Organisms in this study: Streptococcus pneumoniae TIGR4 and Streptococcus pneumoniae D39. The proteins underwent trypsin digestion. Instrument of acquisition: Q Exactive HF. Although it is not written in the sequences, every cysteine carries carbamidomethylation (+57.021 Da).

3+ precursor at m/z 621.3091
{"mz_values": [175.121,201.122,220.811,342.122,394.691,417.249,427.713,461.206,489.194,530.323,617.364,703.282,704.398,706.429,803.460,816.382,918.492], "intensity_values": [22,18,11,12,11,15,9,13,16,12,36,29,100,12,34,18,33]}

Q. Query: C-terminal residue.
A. Arginine [R].

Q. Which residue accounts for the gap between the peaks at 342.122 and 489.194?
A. It works out to 147.072, which fits phenylalanine (F) (residue mass 147.068).

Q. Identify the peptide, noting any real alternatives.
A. GM[Oxidation]HFVDLQDVSSLLER
ID confidence: 0.99

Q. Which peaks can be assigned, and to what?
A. 175.121 is y1 | 342.122 is b3 | 417.249 is y3 | 489.194 is b4 | 530.323 is y4 | 617.364 is y5 | 703.282 is b6 | 704.398 is y6 | 803.460 is y7 | 816.382 is b7 | 918.492 is y8

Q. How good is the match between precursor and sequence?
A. Error in ppm: +0.8 (calculated m/z 621.3086).

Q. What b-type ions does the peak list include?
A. b3, b4, b6 and b7.

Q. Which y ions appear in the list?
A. y1, y3, y4, y5, y6, y7 and y8.